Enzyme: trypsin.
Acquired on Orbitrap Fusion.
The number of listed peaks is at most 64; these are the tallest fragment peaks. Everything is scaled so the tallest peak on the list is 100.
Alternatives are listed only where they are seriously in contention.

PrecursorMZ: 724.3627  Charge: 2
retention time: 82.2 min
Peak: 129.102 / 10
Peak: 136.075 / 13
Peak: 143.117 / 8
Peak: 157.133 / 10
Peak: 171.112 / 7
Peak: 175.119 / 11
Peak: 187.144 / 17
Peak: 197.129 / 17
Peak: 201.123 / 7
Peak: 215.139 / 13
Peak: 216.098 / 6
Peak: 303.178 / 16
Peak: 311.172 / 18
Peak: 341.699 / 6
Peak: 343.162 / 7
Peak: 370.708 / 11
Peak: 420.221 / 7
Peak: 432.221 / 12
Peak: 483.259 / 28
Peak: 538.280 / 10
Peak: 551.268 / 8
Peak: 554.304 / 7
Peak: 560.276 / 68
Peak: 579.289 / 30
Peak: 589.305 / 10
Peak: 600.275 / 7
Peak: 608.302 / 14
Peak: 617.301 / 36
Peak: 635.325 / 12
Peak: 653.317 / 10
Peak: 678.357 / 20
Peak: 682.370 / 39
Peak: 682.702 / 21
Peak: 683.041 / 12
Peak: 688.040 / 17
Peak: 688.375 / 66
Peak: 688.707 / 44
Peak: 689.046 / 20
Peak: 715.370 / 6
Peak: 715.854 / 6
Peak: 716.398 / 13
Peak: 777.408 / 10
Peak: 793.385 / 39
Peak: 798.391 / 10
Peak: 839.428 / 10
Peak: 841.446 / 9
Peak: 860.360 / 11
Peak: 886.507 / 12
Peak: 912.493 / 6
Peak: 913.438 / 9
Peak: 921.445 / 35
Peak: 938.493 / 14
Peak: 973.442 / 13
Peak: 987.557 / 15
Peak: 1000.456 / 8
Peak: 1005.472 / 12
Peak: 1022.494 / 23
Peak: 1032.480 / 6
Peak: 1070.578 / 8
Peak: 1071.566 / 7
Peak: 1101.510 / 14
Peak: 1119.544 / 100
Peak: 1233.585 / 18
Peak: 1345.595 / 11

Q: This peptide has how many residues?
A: The peptide has 12 residues.

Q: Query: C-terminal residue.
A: R, arginine.

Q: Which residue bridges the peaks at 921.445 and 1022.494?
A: A difference of 101.049 is observed; it matches threonine (T), residue mass 101.048.

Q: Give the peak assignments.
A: y1 = 175.119, y2 = 303.178, y3 = 432.221, y4 = 579.289, y5 = 678.357, y6 = 793.385, y7 = 921.445, y8 = 1022.494, y9 = 1119.544, y9^2 = 560.276, y10 = 1233.585, y10^2 = 617.301, b2 = 215.139, y8-17 = 1005.472, y9-18^2 = 551.268, b2-18 = 197.129, b3-18 = 311.172, a2 = 187.144, precursor-17^2 = 715.854, internal TN = 216.098, internal QDV = 343.162

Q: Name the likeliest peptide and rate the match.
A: {"LTNPTQDVFEQR": "very strong, 99%"}